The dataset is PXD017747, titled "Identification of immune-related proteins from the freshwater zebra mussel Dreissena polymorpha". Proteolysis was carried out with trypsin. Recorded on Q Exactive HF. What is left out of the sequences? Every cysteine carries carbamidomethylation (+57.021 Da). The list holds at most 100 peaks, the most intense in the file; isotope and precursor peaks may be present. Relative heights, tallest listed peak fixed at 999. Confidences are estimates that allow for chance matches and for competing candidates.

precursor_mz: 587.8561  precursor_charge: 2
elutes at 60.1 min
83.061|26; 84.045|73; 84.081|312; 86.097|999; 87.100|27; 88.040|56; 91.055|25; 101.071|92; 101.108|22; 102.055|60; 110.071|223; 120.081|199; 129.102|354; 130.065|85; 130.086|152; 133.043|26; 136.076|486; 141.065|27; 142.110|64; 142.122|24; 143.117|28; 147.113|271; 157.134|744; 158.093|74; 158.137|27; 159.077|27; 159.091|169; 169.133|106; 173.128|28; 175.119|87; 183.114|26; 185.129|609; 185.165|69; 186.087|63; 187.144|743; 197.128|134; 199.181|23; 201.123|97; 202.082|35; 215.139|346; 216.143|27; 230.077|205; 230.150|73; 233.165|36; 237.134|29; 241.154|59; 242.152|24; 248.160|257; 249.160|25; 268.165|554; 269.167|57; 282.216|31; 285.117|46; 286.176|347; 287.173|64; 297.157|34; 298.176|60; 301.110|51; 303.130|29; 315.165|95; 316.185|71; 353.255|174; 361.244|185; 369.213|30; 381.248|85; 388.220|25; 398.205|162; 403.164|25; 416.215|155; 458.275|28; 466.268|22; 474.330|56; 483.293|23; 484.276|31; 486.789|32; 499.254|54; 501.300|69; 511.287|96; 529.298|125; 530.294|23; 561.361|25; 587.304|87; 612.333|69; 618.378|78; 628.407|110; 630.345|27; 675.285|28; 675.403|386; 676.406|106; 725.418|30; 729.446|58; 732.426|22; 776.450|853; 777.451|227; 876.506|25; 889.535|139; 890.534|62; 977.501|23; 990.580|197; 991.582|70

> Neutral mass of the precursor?
1173.698 Da, found by subtracting 1.00728 from the m/z and multiplying the difference by 2.

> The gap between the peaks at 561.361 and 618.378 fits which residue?
Subtraction gives 57.017, which matches the residue mass of glycine (G) (57.021).

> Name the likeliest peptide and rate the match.
ALTITGGSLITK - 99%

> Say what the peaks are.
147.113 -> y1 +K | 248.160 -> y2 +T | 361.244 -> y3 +I | 474.330 -> y4 +L | 561.361 -> y5 +S | 618.378 -> y6 +G | 675.403 -> y7 +G | 776.450 -> y8 +T | 889.535 -> y9 +I | 990.580 -> y10 +T | 185.129 -> b2 +AL | 286.176 -> b3 +T | 129.102 -> y1-H2O | 130.086 -> y1-NH3 | 230.150 -> y2-H2O | 486.789 -> y10-H2O++ | 268.165 -> b3-H2O | 381.248 -> b4-H2O | 157.134 -> a2 | 141.065 -> internal TG-H2O | 159.077 -> internal TG | 173.128 -> internal SL-CO | 183.114 -> internal SL-H2O | 187.144 -> internal LT-CO | 197.128 -> internal LT-H2O | 201.123 -> internal SL | 202.082 -> internal GGS | 215.139 -> internal LT | 298.176 -> internal TIT-H2O | 303.130 -> internal TGGS | 315.165 -> internal GGSL | 316.185 -> internal TIT | 84.081 -> K-NH3 immonium | 86.097 -> L/I immonium | 101.108 -> K immonium | 87.100 -> L/I immonium 13C | 158.137 -> a2 13C | 216.143 -> internal LT 13C | 249.160 -> y2 13C | 269.167 -> b3-H2O 13C | 676.406 -> y7 13C | 777.451 -> y8 13C | 890.534 -> y9 13C | 991.582 -> y10 13C

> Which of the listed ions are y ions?
y1, y2, y3, y4, y5, y6, y7, y8, y9 and y10.

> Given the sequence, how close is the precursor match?
The computed m/z is 587.8557; the error is therefore +0.6 ppm.